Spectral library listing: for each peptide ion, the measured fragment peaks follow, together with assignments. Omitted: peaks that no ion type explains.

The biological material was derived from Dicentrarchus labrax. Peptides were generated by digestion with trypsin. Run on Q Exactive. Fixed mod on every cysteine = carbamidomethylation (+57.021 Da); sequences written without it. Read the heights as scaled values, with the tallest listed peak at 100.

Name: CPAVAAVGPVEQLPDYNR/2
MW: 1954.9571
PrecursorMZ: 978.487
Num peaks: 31
169.097 7 internal PA
175.119 6 y1
242.150 4 internal QL
258.091 10 b2
268.165 16 internal PAV
329.128 80 b3
339.203 10 internal QLP
400.201 21 a4
410.239 9 internal PAVAA
428.196 27 b4
452.225 24 y3
471.239 7 a5
499.234 17 b5
509.308 5 internal PAVAAV
542.275 7 a6
570.271 24 b6
641.346 5 a7
664.305 26 y5
669.336 11 b7
726.360 5 b8
777.388 8 y6
905.447 9 y7
1034.492 7 y8
1230.613 41 y10
1270.609 5 y11-NH3
1287.633 100 y11
1386.700 37 y12
1457.740 30 y13
1528.775 55 y14
1627.847 8 y15
1698.883 5 y16
Estimated confidence: 0.99

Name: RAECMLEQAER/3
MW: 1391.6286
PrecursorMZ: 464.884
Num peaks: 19
102.055 28 E immonium
104.053 60 M immonium
133.043 17 C(cam) immonium
158.092 10 y1-NH3
175.119 48 y1
357.188 25 b3
375.198 30 y3
485.247 13 y4-H2O
486.228 11 y4-NH3
489.225 14 a4
503.257 49 y4
517.218 100 b4
614.288 29 y5-H2O
620.263 69 a5
632.299 86 y5
648.258 88 b5
733.348 18 a6
745.383 31 y6
761.342 22 b6
Estimated confidence: 0.99

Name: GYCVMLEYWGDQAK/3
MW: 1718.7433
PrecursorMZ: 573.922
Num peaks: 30
129.102 12 y1-H2O
130.086 9 y1-NH3
133.043 17 C(cam) immonium
136.076 100 Y immonium
147.113 10 y1
159.092 48 W immonium
193.097 20 a2
215.139 5 internal LE-CO
217.137 11 internal ML-CO
218.150 8 y2
231.116 4 internal VM
232.111 15 internal CV-CO
243.134 6 internal LE
245.131 4 internal ML
260.106 9 internal CV
301.114 8 internal GDQ
329.182 9 y3-NH3
344.158 11 y6-NH3++
346.209 6 y3
350.151 5 internal YW
372.151 6 internal GDQA
381.123 13 b3
391.146 7 internal CVM
461.237 5 y4
480.193 7 b4
518.257 58 y5
704.337 33 y6
867.401 16 y7
996.439 4 y8
1109.525 4 y9
Estimated confidence: 0.99